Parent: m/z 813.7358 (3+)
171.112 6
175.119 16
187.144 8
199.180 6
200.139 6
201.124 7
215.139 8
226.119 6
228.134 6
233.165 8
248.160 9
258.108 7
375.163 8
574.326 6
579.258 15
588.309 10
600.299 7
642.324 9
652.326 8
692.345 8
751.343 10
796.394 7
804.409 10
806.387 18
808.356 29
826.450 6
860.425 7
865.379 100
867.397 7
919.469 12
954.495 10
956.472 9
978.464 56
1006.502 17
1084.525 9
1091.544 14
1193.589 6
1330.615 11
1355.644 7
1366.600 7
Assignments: {"175.12": "y1+ +R", "226.12": "y3++ +FE", "751.34": "y6+ +GNE", "808.36": "y7+ +G", "865.38": "y8+ +G", "978.46": "y9+ +L", "1091.54": "y10+ +I", "1355.64": "y12+ +YT", "600.30": "b6+", "956.47": "b10+", "1084.53": "b11+ +Q", "1330.62": "b13-H2O+", "171.11": "int. IG", "187.14": "int. TI-CO", "215.14": "int. TI", "228.13": "int. LGG"}
Ranking:
1. ADKIGDAN[Deamidated]GIQYTILGGGNEFER: 85%
Modified residues: deamidation on N8; Molecular formula: C105H163N29O38; Monoisotopic mass: 2438.1714 Da; Mass error: +5.8 ppm; Intensity explained: 59%; Backbone bonds with an ion: 10 of 22; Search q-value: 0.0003

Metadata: The sample analysed here came from Maribacter sp. MAR_2009_72. Digestion enzyme: trypsin. The instrument was Q Exactive HF, and the fragmentation method was HCD.